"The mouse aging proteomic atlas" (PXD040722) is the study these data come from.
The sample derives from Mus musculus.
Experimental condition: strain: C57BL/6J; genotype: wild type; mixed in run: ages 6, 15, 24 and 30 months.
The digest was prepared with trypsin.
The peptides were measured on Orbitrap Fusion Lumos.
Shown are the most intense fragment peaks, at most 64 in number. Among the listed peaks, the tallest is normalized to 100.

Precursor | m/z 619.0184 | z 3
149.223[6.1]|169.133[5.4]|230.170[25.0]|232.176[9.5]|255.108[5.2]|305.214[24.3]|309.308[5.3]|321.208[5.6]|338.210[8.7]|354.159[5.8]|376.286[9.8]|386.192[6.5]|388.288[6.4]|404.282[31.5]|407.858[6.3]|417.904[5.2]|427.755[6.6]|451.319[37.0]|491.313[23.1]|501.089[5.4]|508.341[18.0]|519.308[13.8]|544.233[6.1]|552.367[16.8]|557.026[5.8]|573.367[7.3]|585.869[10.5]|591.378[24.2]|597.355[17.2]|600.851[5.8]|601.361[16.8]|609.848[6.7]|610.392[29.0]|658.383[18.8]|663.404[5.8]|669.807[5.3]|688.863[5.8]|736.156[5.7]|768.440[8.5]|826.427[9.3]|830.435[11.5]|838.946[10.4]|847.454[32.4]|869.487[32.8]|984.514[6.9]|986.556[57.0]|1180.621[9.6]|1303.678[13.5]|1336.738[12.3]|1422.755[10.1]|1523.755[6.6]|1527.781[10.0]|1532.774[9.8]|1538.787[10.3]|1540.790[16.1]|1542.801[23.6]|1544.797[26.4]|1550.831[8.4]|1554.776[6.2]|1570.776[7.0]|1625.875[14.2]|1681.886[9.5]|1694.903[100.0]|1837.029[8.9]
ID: (tmtpro)-VDRPVDTSETK(tmtpro)
Confidence: 99%
Modifications: a TMTpro tag on the N-terminus and a TMTpro tag on K11 | Calculated monoisotopic mass: 1854.0344 Da | Precursor mass error: -0.5 ppm | Matched intensity: 35% | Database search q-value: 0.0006 | Organism: Mus musculus | Stretches of unproven order: P4-V5, S8-E9
Peak assignments: cleaved tag (305.214), b3^2 (338.210), a1 (376.286), b1 (404.282), b5-NH3^2 (427.755), y1 (451.319), a2 (491.313), b2 (519.308), y2 (552.367), b3-NH3 (658.383), y3-H2O (663.404), y4 (768.440), y5 (869.487), y6 (984.514), b6 (986.556), b9 (1303.678), y9 (1336.738)